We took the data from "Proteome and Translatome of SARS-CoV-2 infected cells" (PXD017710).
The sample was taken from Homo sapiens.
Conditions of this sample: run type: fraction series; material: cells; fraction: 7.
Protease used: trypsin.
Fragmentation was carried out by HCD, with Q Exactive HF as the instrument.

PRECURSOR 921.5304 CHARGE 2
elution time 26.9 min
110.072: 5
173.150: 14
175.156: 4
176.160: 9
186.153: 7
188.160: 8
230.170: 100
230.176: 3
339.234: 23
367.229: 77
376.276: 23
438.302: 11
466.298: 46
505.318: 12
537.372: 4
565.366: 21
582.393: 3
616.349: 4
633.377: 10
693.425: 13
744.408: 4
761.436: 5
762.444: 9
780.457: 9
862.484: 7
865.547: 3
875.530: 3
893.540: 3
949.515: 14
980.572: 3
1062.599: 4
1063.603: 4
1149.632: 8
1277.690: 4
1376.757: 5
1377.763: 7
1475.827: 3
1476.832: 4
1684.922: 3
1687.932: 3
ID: [+229.1629]-HVVQSISTQQEK[+229.1629] [very high, 99%]
Formula: C74[13C]8H138N20[15N]2O25; Theoretical neutral mass: 1841.0413 Da; Intensity explained: 89%; Bond coverage: 11 of 11; Protein's organism: Homo sapiens; Precursor neutral mass: 1841.046 Da; Order taken from the database: none
Annotated peaks: 110.072: H immonium, 230.170: tag ion, 339.234: a1, 367.229: b1, 376.276: y1, 438.302: a2, 466.298: b2, 505.318: y2, 537.372: a3, 565.366: b3, 616.349: y3-NH3, 633.377: y3, 693.425: b4, 744.408: y4-NH3, 761.436: y4, 762.444: b5-H2O, 780.457: b5, 862.484: y5, 865.547: a6, 875.530: b6-H2O, 893.540: b6, 949.515: y6, 980.572: b7, 1062.599: y7, 1063.603: b8-H2O, 1149.632: y8, 1277.690: y9, 1376.757: y10, 1377.763: y10 isotope, 1475.827: y11, 1476.832: y11 isotope